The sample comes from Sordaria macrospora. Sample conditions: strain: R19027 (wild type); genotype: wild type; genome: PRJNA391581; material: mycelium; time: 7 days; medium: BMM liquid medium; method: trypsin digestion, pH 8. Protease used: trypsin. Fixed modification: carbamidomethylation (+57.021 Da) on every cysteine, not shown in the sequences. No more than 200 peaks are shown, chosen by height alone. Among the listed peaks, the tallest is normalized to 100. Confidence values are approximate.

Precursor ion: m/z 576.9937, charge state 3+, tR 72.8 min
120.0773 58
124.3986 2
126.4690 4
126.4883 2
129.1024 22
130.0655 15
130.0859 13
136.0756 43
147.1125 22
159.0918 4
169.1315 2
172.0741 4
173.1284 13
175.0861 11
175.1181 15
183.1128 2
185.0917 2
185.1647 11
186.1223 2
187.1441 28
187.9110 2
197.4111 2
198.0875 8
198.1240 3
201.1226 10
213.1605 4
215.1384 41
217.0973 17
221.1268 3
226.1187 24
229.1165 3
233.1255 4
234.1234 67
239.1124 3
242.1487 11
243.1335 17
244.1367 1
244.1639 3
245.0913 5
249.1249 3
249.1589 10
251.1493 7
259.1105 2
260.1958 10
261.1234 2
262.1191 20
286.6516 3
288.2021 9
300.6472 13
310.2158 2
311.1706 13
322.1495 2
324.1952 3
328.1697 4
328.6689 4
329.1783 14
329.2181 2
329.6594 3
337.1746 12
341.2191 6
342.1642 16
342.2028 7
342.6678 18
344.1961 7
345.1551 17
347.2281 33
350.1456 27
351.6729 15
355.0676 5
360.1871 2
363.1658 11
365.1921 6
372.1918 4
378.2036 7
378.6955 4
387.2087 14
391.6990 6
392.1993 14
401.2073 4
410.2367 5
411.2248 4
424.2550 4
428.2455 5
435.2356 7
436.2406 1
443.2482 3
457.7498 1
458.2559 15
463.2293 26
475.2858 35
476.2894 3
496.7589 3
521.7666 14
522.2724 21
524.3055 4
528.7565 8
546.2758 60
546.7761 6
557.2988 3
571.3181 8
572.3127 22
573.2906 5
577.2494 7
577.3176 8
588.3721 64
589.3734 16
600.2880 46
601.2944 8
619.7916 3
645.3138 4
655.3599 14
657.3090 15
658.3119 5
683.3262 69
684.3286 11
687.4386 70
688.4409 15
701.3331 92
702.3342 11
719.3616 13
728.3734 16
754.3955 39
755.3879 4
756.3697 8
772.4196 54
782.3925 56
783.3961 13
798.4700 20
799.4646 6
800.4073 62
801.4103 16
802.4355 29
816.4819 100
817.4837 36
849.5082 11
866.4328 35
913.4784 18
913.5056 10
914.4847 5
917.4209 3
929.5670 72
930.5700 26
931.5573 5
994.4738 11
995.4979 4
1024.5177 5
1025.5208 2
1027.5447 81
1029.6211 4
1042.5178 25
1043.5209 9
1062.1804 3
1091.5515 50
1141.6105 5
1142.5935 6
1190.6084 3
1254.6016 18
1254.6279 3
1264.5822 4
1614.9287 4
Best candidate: (-18.01)-ETHLHTVIEVLQSIK
Conf.: 70%
Close rivals: n/a
Measured neutral mass: 1727.959 Da
Fragment annotation: y7 = 816.4819, b6 = 701.3331, y8 = 929.5670, y6 = 687.4386, b6-18 = 683.3262, y5 = 588.3721, b7 = 800.4073, b7-18 = 782.3925, b5 = 600.2880, int. IE-28 = 215.1384, y7 isotope = 817.4837, y4 = 475.2858, y3 = 347.2281, b3 = 350.1456, y8 isotope = 930.5700, b4 = 463.2293, b9 = 1042.5178, y1 = 147.1125, y1-18 = 129.1024, y7-18 = 798.4700, b8 = 913.4784, int. IE = 243.1335, y5 isotope = 589.3734, b7 isotope = 801.4103, b6-18^2 = 342.1642, y6 isotope = 688.4409, y4-17 = 458.2559, b9^2 = 521.7666, b7-18 isotope = 783.3961, y1-17 = 130.0859, int. TV-28 = 173.1284, b5^2 = 300.6472, int. VI-28 = 185.1647, b6-18 isotope = 684.3286, b6 isotope = 702.3342, int. LQ = 242.1487, y2 = 260.1958, int. TV = 201.1226, b9 isotope = 1043.5209, prec-17^3 = 571.3181, b5 isotope = 601.2944, int. VIE = 342.2028, int. HL = 251.1493, a4 = 435.2356, int. VLQ = 341.2191, b7-18^2 = 391.6990, b9-18 = 1024.5177, b8 isotope = 914.4847, b10 = 1141.6105, int. VI = 213.1605, int. EV = 229.1165, int. TVIE = 443.2482, y4 isotope = 476.2894, int. TH = 239.1124, a3 = 322.1495, b9-18 isotope = 1025.5208, y3-18 = 329.2181, a2 = 185.0917, int. TV-18 = 183.1128, a4 isotope = 436.2406, int. IE isotope = 244.1367